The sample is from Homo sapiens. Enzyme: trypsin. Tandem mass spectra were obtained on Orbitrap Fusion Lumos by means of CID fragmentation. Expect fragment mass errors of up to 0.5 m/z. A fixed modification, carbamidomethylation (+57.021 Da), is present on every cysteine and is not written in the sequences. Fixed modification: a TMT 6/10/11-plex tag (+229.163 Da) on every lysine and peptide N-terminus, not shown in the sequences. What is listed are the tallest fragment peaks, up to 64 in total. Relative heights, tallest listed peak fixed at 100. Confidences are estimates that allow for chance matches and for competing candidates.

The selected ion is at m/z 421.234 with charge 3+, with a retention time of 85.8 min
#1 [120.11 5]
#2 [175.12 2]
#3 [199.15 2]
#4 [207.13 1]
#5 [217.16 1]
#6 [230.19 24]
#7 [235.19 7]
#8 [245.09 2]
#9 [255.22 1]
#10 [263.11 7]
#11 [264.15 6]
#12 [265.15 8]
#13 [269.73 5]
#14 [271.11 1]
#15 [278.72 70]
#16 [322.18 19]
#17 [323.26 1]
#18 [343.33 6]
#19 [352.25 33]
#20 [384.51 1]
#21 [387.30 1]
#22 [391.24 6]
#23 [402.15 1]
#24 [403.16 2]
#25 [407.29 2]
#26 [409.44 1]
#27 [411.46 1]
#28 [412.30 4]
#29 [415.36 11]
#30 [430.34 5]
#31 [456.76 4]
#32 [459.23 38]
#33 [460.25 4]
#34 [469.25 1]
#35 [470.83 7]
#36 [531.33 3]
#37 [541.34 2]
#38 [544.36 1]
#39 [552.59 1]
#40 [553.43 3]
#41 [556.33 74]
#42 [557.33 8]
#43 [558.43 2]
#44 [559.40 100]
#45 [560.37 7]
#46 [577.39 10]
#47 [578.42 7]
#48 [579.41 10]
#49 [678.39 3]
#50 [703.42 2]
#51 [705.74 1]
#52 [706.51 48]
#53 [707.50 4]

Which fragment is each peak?
175.12 is y1; 322.18 is y2; 459.23 is y3; 230.19 is y3 2+; 556.33 is y4; 278.72 is y4 2+; 703.42 is y5; 352.25 is y5 2+; 343.33 is b1; 430.34 is b2; 559.40 is b3; 706.51 is b4; 470.83 is b6 2+; 412.30 is b2-H2O; 541.34 is b3-H2O; 531.33 is a3; 415.36 is precursor-H2O 3+; 120.11 is imm(F); 557.33 is y4 iso1; 560.37 is b3 iso1; 707.50 is b4 iso1

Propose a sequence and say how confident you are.
LSEFPHFR (99%)

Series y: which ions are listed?
y1, y2, y3, y4 and y5.

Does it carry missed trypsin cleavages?
No missed cleavages.